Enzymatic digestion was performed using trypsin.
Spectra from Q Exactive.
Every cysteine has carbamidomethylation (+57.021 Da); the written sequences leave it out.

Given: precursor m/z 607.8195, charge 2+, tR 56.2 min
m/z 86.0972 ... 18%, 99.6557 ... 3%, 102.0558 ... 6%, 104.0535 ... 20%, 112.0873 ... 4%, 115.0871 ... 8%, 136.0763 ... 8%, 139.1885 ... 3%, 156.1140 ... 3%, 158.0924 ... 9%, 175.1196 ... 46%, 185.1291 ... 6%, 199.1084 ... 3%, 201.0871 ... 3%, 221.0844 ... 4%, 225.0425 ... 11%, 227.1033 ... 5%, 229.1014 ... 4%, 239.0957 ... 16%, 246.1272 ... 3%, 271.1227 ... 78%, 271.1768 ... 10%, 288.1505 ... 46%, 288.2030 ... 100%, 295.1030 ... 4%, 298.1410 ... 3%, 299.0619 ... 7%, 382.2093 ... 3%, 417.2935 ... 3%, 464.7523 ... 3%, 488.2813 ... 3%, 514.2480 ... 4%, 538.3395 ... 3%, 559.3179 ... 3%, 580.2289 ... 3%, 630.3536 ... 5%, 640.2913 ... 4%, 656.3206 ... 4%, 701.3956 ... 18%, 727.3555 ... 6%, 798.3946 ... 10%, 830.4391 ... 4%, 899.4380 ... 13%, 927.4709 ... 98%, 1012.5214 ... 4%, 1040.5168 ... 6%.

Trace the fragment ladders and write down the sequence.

Precursor: m/z 607.8195; charge: 2+; neutral mass: 1213.624 Da.

In the y series, reading runs from the C-terminus and begins at water plus a proton (19.018):
y1 175.1196: +156.1018 = R
y2 288.2030: +113.0834 = L/I
y4 488.2813: +200.0783 = a gap, perhaps A + E
y5 559.3179: +71.0366 = A
y6 630.3536: +71.0357 = A
y7 701.3956: +71.0420 = A
y8 830.4391: +129.0435 = E
MH+ - last y ion: 384.19 = an unassigned stretch

Stepping through the b ions from the N-terminus, beginning from a proton (1.007):
b2 288.1505: +287.1432 = a gap, perhaps M + R, or T + W
b4 514.2480: +226.0975 = a gap, perhaps E + P
b6 656.3206: +142.0726 = a gap consistent with A + A
b7 727.3555: +71.0349 = A
b8 798.3946: +71.0391 = A
b10 1040.5168: +242.1222 = a gap, perhaps E + L/I, or K + N
Between the last b ion and the whole peptide (MH+ - H2O): 156.10 = R

b 288.1505 plus y 830.4391 differs from the neutral mass plus two protons by 97.05 = P
b 798.3946 plus y 288.2030 differs from the neutral mass plus two protons by 129.04 = E

Reading, N- to C-terminus: [287.1432]PEAAAAELR (unresolved stretches are given as masses). Any L could be I.

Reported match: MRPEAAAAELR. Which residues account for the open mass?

MR accounts for the 287.1432 gap (calc. 287.142).
Its calculated mass is 1213.624 Da, and the precursor gives 1213.624.

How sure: 0.99
Matched peaks:
ion	m/z
imm(L/I)	86.10
imm(E)	102.06
imm(M)	104.05
imm(R-NH3)	112.09
y1-NH3	158.09
y1	175.12
internal-PE-CO	199.11
internal-EA	201.09
internal-PE	227.10
b2-NH3	271.12
y2-NH3	271.18
b2	288.15
y2	288.20
internal-PEA	298.14
y4	488.28
b4	514.25
y5	559.32
y6	630.35
b6	656.32
y7	701.40
b7	727.36
b8	798.39
y8	830.44
a10	1012.52
b10	1040.52